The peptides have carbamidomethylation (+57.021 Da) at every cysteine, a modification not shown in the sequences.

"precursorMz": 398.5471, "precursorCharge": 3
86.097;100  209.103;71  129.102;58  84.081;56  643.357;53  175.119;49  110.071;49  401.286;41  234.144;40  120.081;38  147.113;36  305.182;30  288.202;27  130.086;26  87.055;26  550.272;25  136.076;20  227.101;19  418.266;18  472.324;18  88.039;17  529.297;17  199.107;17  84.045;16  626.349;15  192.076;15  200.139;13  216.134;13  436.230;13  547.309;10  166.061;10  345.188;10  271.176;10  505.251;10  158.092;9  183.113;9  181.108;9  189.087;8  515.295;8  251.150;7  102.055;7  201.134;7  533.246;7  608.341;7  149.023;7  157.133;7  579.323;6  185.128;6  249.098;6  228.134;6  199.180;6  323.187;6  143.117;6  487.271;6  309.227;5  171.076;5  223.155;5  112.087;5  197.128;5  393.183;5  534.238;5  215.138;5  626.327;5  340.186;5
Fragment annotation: 147.11 is y1 | 234.14 is y2 | 305.18 is y3 | 418.27 is y4 | 547.31 is y5 | 209.10 is b2 | 436.23 is b4 | 550.27 is b5 | 129.10 is y1-H2O | 130.09 is y1-NH3 | 216.13 is y2-H2O | 529.30 is y5-H2O | 626.35 is y6-H2O | 533.25 is b5-NH3 | 181.11 is a2 | 157.13 is int. IA-CO | 185.13 is int. IA | 199.11 is int. PE-CO | 200.14 is int. LN-CO | 223.16 is int. HL-CO | 227.10 is int. PE | 228.13 is int. LN | 251.15 is int. HL | 340.19 is int. PEI | 84.05 is Imm-E-H2O | 84.08 is Imm-K-NH3 | 86.10 is Imm-L/I | 87.06 is Imm-N | 102.06 is Imm-E | 110.07 is Imm-H
Proposed peptides:
1. AHLNNPEIASK 0.99
Calculated monoisotopic mass: 1192.6200 Da; Explained intensity: 62%; Stretches of unproven order: A1-H2, L3-N4

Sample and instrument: Organism of origin: Schistosoma mansoni. Sample conditions: material: male head; time: adult, 45 days after mouse infection; sex: male. Digested with trypsin.